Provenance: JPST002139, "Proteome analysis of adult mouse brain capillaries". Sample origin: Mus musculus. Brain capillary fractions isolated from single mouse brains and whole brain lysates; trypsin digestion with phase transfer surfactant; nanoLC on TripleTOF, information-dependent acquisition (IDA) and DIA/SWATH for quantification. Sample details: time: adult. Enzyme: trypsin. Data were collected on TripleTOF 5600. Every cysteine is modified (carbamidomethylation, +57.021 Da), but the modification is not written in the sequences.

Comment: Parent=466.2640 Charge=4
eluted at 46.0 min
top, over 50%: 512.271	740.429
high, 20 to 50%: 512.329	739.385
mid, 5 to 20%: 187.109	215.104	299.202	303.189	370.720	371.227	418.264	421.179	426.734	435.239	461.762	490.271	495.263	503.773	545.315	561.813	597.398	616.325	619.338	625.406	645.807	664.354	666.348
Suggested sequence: LRELLDVGNIGHLEQR
Confidence in the match: strong, 90%
Mods: none
Elemental formula: C80H136N26O25
Bonds covered: 7 of 15
Precursor neutral mass: 1861.027 Da
Residues the ladder does not order: L1-L4, G8-N9, G11-H12, L13-R16
Peak identities: b6 at 740.429, y9++ at 512.271, b4 at 512.329, y6 at 739.385, y7++ at 426.734, b5 at 625.406, y5-H2O at 664.354, int(DV) at 215.104, y10++ at 561.813, y4 at 545.315, int(DV-CO) at 187.109, b6++ at 370.720, precursor-H2O++++ at 461.762